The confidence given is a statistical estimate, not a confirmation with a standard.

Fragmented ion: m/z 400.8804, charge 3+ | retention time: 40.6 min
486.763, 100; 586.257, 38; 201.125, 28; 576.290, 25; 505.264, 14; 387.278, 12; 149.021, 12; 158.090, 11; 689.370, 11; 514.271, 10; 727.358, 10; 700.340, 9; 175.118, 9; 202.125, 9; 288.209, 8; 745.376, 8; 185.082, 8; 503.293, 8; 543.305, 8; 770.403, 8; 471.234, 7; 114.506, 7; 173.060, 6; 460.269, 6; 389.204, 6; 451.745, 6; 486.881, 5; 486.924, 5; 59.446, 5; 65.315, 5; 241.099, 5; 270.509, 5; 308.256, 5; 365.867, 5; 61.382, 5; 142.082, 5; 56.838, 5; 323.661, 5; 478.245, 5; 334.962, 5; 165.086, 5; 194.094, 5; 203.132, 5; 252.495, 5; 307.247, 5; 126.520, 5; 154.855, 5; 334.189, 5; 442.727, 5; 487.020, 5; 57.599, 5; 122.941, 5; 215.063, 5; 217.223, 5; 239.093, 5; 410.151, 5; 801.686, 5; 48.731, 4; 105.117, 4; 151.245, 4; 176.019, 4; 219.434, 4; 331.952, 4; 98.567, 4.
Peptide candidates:
1. DLAREGGDVIR (very high, 98%)
Modified residues: none | Elemental formula: C49H85N17O18 | Precursor error: -5.4 ppm | Share of listed intensity explained: 34% | Cleavages seen: 6 of 10 | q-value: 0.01 | Protein: Ribulose bisphosphate carboxylase large chain (rbcL, P00877) | Position in protein: 436-446 | Species: Chlamydomonas reinhardtii | Measured neutral mass: 1199.619 Da | Order taken from the database: A3-R4, E5-D8
Fragment ions:
486.763, 100 [y9++]; 586.257, 38 [?]; 201.125, 28 [a2]; 576.290, 25 [?]; 505.264, 14 [?]; 387.278, 12 [y3]; 149.021, 12 [?]; 158.090, 11 [y1-NH3]; 689.370, 11 [?]; 514.271, 10 [?]; 727.358, 10 [?]; 700.340, 9 [?]; 175.118, 9 [y1]; 202.125, 9 [?]; 288.209, 8 [y2]; 745.376, 8 [y7]; 185.082, 8 [?]; 503.293, 8 [?]; 543.305, 8 [y10++]; 770.403, 8 [?]; 471.234, 7 [?]; 114.506, 7 [?]; 173.060, 6 [?]; 460.269, 6 [?]; 389.204, 6 [?]; 451.745, 6 [?]; 486.881, 5 [?]; 486.924, 5 [?]; 59.446, 5 [?]; 65.315, 5 [?]; 241.099, 5 [?]; 270.509, 5 [?]; 308.256, 5 [?]; 365.867, 5 [?]; 61.382, 5 [?]; 142.082, 5 [?]; 56.838, 5 [?]; 323.661, 5 [?]; 478.245, 5 [y9-NH3++]; 334.962, 5 [?]; 165.086, 5 [?]; 194.094, 5 [?]; 203.132, 5 [?]; 252.495, 5 [?]; 307.247, 5 [?]; 126.520, 5 [?]; 154.855, 5 [?]; 334.189, 5 [?]; 442.727, 5 [y8-NH3++]; 487.020, 5 [?]; 57.599, 5 [?]; 122.941, 5 [?]; 215.063, 5 [?]; 217.223, 5 [?]; 239.093, 5 [?]; 410.151, 5 [?]; 801.686, 5 [?]; 48.731, 4 [?]; 105.117, 4 [?]; 151.245, 4 [?]; 176.019, 4 [?]; 219.434, 4 [?]; 331.952, 4 [?]; 98.567, 4 [?].

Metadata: Sample source (organism): Chlamydomonas reinhardtii. Sample details: strain: CC-503 cw92 mt+; material: cells; extract: nuclear proteins; medium: TAP medium; time: 24 h. Proteins were cut into peptides with trypsin. Source instrument: maXis.